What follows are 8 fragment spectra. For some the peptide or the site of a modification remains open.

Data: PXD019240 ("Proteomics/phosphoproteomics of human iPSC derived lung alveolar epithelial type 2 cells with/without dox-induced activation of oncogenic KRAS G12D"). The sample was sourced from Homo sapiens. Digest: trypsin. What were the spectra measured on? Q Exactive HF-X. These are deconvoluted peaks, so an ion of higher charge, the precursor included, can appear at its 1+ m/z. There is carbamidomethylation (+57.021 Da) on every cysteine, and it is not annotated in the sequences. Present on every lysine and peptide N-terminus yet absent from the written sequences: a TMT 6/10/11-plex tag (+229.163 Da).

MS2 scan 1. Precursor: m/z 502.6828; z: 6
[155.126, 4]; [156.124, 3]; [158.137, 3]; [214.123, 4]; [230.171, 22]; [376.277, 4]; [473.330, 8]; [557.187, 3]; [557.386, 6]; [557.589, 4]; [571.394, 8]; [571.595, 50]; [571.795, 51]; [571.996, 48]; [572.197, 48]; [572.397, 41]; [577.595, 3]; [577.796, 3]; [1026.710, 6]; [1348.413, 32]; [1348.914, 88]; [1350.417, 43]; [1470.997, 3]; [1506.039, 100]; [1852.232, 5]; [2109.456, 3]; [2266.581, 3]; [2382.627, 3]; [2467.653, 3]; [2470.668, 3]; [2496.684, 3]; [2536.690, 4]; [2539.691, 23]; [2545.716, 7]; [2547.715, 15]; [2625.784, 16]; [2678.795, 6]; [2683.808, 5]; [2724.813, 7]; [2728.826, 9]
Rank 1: ASKPKKAKPVKPK (good, 85%)
Mods: only the fixed ones
Bonds covered: 4 of 12
Residues whose order the peaks leave open: A1-K3, P4-K8, P9-K11
Matched peaks: precursor++ = 1506.039, intact tag = 230.171, y2+ = 473.330, y5+ = 1026.710, y1+ = 376.277, y10+ = 2266.581

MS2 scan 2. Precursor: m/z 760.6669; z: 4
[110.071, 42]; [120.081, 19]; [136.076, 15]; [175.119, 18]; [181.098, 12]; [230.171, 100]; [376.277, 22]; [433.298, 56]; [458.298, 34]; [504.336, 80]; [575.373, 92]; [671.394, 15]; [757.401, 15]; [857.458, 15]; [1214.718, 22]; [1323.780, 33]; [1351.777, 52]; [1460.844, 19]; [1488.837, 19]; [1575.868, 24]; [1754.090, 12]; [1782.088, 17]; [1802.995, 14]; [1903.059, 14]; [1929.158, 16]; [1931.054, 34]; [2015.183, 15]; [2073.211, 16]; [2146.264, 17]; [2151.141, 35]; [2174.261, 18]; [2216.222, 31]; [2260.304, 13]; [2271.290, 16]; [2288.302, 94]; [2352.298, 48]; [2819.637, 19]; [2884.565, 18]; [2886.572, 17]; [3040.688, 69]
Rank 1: unknown

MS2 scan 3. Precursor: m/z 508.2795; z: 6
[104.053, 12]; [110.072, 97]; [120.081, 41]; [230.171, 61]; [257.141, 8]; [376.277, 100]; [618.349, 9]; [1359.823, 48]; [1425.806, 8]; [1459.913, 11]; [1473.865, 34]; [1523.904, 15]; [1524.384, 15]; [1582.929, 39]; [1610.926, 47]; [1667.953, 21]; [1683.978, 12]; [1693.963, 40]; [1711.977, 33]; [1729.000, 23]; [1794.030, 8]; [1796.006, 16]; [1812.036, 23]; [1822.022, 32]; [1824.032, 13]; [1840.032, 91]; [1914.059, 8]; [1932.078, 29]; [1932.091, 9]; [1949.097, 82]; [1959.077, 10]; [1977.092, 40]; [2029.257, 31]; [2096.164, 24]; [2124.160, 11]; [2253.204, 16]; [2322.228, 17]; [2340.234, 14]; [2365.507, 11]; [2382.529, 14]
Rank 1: KGNEKDGGHTQHFESPTMK (fair, 70%)
Matched peaks: y1+ = 376.277, immonium H = 110.072, b11+ = 1840.032, a12+ = 1949.097, intact tag = 230.171, b6+ = 1359.823, b9+ = 1610.926, immonium F = 120.081, b12+ = 1977.092, b10-H2O+ = 1693.963, a9+ = 1582.929, b8+ = 1473.865, b10+ = 1711.977, b11-H2O+ = 1822.022, a13+ = 2096.164, a11+ = 1812.036, b15-H2O+ = 2322.228, b14+ = 2253.204, b15+ = 2340.234, a10+ = 1683.978, immonium M = 104.053, b13+ = 2124.160, b12-H2O+ = 1959.077

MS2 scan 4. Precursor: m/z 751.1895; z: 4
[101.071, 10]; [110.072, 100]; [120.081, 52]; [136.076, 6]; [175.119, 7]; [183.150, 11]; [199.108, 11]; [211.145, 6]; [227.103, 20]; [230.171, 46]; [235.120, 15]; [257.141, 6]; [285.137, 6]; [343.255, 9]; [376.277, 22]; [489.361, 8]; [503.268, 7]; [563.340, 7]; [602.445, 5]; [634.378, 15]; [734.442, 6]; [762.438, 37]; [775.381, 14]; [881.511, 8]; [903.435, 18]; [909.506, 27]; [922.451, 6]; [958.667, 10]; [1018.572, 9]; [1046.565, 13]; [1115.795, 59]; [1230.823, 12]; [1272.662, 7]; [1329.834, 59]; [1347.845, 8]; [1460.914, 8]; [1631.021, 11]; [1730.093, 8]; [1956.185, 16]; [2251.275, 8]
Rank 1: unknown

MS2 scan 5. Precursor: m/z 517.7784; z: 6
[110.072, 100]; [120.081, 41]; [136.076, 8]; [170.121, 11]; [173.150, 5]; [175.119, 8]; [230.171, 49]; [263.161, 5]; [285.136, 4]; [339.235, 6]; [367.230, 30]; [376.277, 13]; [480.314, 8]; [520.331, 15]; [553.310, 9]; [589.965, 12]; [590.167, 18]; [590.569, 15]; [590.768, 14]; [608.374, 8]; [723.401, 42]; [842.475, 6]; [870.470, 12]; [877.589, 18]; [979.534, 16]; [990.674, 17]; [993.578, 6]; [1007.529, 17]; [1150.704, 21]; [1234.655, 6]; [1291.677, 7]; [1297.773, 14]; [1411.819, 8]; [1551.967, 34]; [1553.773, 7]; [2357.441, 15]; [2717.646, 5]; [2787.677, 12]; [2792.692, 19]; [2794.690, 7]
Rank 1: HLQDFHLNGFDHNFCLKGSK (firm, 99%)
Mods: only the fixed ones
Bonds covered: 16 of 19
Residues whose order the peaks leave open: L7-N8, F10-D11, G18-S19
Matched peaks: immonium H = 110.072, intact tag = 230.171, b4+ = 723.401, immonium F = 120.081, b1+ = 367.230, y6+ = 1150.704, y4+ = 877.589, y5+ = 990.674, b6+ = 1007.529, a6+ = 979.534, y3+ = 520.331, y7+ = 1297.773, y1+ = 376.277, b5+ = 870.470, y8+ = 1411.819, b3+ = 608.374, b2+ = 480.314, b9+ = 1291.677, b11+ = 1553.773, a1+ = 339.235, b8+ = 1234.655, a5+ = 842.475, FH internal = 285.136

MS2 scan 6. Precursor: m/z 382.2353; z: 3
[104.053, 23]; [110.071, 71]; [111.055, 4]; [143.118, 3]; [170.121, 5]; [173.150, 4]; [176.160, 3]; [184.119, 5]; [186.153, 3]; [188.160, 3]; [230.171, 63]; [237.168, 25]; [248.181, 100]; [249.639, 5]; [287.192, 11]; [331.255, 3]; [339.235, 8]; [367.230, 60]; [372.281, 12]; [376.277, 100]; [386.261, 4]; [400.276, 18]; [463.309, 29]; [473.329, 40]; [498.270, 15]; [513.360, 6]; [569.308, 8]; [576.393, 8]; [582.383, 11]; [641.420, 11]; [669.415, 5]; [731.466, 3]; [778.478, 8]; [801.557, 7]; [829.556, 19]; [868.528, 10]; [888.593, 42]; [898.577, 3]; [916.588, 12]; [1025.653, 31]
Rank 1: unidentified

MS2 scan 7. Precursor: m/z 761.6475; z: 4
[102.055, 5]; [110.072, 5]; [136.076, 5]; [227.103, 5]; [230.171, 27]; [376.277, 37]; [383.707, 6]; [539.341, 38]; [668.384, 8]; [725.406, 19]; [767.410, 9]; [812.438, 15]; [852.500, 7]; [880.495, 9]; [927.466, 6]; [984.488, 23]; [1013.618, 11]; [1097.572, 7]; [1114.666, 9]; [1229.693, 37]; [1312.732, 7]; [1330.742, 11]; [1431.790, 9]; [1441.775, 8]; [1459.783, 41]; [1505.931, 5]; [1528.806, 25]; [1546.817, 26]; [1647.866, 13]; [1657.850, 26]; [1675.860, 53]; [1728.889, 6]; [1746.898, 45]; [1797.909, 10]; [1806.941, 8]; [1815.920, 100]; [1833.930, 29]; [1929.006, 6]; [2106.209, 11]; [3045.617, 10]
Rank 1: TSKTHTDTESEASILGDSGEYK (firm, 99%)
Mods: only the fixed ones
Bonds covered: 17 of 21
Residues whose order the peaks leave open: T1-H5
Matched peaks: b13-H2O+ = 1815.920, b11+ = 1675.860, b12+ = 1746.898, b9+ = 1459.783, y2+ = 539.341, y1+ = 376.277, b7+ = 1229.693, b13+ = 1833.930, intact tag = 230.171, b10+ = 1546.817, b11-H2O+ = 1657.850, b10-H2O+ = 1528.806, y7+ = 984.488, y4+ = 725.406, y5+ = 812.438, a11+ = 1647.866, b8+ = 1330.742, b5+ = 1013.618, a9+ = 1431.790, b6+ = 1114.666, y3+ = 668.384, b9-H2O+ = 1441.775, b8-H2O+ = 1312.732, y8+ = 1097.572, b14-H2O+ = 1929.006, b12-H2O+ = 1728.889, y6+ = 927.466, immonium E = 102.055, immonium Y = 136.076, immonium H = 110.072

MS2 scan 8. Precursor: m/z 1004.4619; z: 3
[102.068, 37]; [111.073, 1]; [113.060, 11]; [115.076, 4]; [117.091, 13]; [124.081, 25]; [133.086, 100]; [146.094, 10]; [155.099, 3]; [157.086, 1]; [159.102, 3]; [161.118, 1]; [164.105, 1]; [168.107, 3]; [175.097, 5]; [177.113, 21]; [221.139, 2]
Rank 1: no confident match